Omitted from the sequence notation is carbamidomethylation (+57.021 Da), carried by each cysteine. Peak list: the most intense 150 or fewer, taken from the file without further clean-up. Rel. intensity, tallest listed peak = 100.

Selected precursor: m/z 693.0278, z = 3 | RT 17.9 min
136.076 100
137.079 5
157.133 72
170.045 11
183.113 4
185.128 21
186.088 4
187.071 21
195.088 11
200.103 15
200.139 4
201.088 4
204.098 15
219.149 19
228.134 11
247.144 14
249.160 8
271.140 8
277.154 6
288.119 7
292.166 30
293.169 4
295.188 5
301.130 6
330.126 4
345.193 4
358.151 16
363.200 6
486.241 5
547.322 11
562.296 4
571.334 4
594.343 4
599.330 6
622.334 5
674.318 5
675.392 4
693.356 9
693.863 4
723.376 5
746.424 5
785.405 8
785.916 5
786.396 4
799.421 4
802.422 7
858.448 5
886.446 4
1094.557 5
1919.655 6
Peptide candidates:
1) AIYKAQAETGEIKGHYLNA - fairly high
Calculated mass: 2076.0640 Da; Precursor mass error: -1.2 ppm; Bond coverage: 8 of 18; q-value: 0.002
Fragment annotation: 136.076 (immonium Y), 137.079 (immonium Y+i), 157.133 (a2), 185.128 (b2), 186.088 (y2-H2O), 187.071 (y2-NH3), 195.088 (internal GH), 200.103 (internal AQ), 200.139 (internal KA), 201.088 (internal AE), 204.098 (y2), 228.134 (internal LN), 249.160 (internal IY-CO), 271.140 (internal AQA), 277.154 (internal IY), 288.119 (internal ETG), 292.166 (internal YK), 293.169 (internal YK+i), 301.130 (internal HY), 358.151 (internal GHY), 363.200 (internal YKA), 547.322 (b5), 674.318 (y6), 675.392 (b6), 746.424 (b7), 785.405 (y7-NH3), 799.421 (b15^2), 802.422 (y7), 858.448 (b8-NH3)

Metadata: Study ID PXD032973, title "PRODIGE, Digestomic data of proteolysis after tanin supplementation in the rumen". Sample origin: Medicago x varia. The samples were not digested with a protease.